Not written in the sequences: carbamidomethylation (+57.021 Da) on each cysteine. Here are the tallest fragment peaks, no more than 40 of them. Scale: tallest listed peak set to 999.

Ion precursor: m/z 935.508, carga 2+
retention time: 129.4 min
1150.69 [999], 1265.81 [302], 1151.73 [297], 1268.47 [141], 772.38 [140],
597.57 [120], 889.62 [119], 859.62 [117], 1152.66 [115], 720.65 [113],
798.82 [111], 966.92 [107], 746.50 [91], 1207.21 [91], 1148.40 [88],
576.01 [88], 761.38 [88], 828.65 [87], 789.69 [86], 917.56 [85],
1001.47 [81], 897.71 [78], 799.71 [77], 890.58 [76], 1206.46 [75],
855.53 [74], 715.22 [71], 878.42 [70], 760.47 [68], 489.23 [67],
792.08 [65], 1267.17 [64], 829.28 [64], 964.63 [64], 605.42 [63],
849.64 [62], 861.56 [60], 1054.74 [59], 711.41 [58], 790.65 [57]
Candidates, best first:
1) TLINYDPSPASNPVIIR (confidence 0.99)
PTMs: none | Formula: C84H136N22O26 | Explained intensity: 59% | Cleavages seen: 10 of 16 | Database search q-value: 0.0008 | Source protein: Zona pellucida sperm-binding protein 3 (ZP3, P79762) | Protein's organism: Gallus gallus | Precursor neutral mass: 1869.001 Da | Order not shown by the fragments: T1-L2, P7-S8, P13-R17
Peak identities:
597.57 → y5+
711.41 → y6+
798.82 → y7+
966.92 → y9+
1150.69 → y11+
576.01 → y11++
1265.81 → y12+
715.22 → y13++
772.38 → y14++
828.65 → y15++
605.42 → b5+
720.65 → b6+
1001.47 → b9+
1054.74 → b10-H2O+
789.69 → a7+
1151.73 → y11+ isotope

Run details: organism=Gallus gallus. Recorded for this sample: strain: Lohmann Tradition laying hens; material: egg vitelline membrane; time: 28 days storage; treatment: storage at 20 °C. enzyme=trypsin. The spectra were recorded on LTQ Orbitrap Velos. Expect fragment mass errors of up to 0.5 m/z.